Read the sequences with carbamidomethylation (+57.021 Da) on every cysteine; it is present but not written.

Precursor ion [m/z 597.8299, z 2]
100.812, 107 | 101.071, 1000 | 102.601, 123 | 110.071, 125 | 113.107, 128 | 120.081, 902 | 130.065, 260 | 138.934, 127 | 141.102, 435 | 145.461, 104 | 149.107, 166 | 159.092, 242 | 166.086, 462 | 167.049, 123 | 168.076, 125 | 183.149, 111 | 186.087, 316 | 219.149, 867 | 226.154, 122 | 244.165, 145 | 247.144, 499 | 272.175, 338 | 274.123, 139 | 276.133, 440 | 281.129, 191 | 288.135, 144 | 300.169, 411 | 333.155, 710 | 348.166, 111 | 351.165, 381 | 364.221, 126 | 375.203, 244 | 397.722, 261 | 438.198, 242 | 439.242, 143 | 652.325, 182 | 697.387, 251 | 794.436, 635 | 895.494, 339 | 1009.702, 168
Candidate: IWTPPQDIPK (0.90)
PTMs: none
Formula: C57H87N13O15
Calculated monoisotopic mass: 1193.6445 Da
Intensity explained: 35%
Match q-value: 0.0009
Observed mass: 1193.645 Da
Assignments: y2 = 244.17, y6 = 697.39, y7 = 794.44, y7++ = 397.72, y8 = 895.49, b2 = 300.17, y2-H2O = 226.15, y8-H2O++ = 439.24, a2 = 272.18, PPQD internal = 438.20, immonium Q = 101.07, immonium W = 159.09

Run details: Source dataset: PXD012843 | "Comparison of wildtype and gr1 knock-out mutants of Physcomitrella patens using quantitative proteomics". Sample source (organism): Physcomitrium patens. Recorded for this sample: material: protonema; treatment: high light; time: 1 h; mixed genotypes: wild type background (plastid roGFP2 sensor line) and gr1 knockout. Cleaved with trypsin. Fragmentation by HCD; spectra measured on Q Exactive.